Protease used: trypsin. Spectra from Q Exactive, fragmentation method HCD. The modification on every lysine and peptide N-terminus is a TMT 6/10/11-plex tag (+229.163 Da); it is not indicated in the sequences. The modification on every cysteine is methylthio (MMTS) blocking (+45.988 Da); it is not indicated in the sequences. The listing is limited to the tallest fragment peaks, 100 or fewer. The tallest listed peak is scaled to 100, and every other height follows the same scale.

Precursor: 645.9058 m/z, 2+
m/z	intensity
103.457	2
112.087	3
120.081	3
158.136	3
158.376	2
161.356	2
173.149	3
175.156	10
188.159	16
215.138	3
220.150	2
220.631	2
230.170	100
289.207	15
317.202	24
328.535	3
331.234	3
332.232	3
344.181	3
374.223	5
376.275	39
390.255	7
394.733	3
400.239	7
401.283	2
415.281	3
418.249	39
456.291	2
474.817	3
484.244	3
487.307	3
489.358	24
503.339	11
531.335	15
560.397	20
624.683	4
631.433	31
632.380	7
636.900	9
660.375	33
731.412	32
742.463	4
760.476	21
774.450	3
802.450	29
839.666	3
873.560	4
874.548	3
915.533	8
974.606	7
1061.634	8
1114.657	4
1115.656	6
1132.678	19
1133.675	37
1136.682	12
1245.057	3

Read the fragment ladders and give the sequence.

The neutral mass of the precursor (m/z 645.9058, 2+) is 1289.797 Da.

y series | from C-terminus | start H2O + H+ (19.018):
y1 376.275: +357.257 = K(+229.16)
y2 489.358: +113.083 = L/I
y3 560.397: +71.039 = A
y4 631.433: +71.036 = A
y5 760.476: +129.043 = E
y6 873.560: +113.084 = L/I
y7 974.606: +101.046 = T
The last y ion falls 316.20 short of MH+, which corresponds to S with the terminal +229.16

Stepping through the b ions from the N-terminus, beginning from a proton (1.007):
b1 317.202: +316.195 = S with the terminal +229.16
b2 418.249: +101.047 = T
b3 531.335: +113.086 = L/I
b4 660.375: +129.040 = E
b5 731.412: +71.037 = A
b6 802.450: +71.038 = A
b7 915.533: +113.083 = L/I
The gap from the last b ion to the whole peptide (MH+, less water) is 357.26, which corresponds to K(+229.16)

Match = STIEAALK, mass (calc.) = 1289.796 Da. The masses do not tell L from I, so that choice is not read from the ladders.

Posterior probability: 99%
Fragment assignments:
230.170 → cleaved tag
376.275 → y1
418.249 → b2
660.375 → b4
731.412 → b5
631.433 → y4
802.450 → b6
317.202 → b1
489.358 → y2
760.476 → y5
560.397 → y3
289.207 → a1
531.335 → b3
503.339 → a3
636.900 → prec-H2O^2+
915.533 → b7
974.606 → y7
632.380 → a4
390.255 → a2
400.239 → b2-H2O
742.463 → y5-H2O
873.560 → y6
344.181 → TIE internal
774.450 → a6
215.138 → TI internal